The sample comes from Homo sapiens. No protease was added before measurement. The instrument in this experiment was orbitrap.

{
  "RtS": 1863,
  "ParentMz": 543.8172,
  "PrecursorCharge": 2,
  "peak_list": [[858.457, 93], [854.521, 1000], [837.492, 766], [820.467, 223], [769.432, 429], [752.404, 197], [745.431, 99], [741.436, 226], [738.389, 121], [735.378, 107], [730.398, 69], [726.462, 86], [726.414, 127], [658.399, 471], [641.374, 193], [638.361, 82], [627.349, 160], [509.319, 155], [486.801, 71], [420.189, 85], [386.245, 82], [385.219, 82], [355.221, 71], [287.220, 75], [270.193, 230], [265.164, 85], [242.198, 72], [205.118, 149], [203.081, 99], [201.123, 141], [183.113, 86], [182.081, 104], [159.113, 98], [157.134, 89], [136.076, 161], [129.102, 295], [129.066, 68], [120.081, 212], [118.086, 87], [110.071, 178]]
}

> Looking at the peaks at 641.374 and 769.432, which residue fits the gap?
The gap equals 128.058 and corresponds to glutamine (Q), which has a residue mass of 128.059.

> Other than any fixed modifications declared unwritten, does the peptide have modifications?
Nope.

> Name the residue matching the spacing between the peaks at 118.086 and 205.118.
Subtraction gives 87.032, which matches the residue mass of serine (S) (87.032).

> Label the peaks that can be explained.
mz,ion
118.086,y1 +V
205.118,y2 +S
270.193,b2 +RL
641.374,b5 +KEN
769.432,b6 +Q
385.219,b6++
509.319,b4-H2O
752.404,b6-NH3
242.198,a2
741.436,a6

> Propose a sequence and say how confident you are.
RLKENQISV (99%)

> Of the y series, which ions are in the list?
y1 and y2.

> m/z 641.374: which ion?
At m/z 641.374 the ion is b5, which denotes the first 5 residues (RLKEN), charge 1+.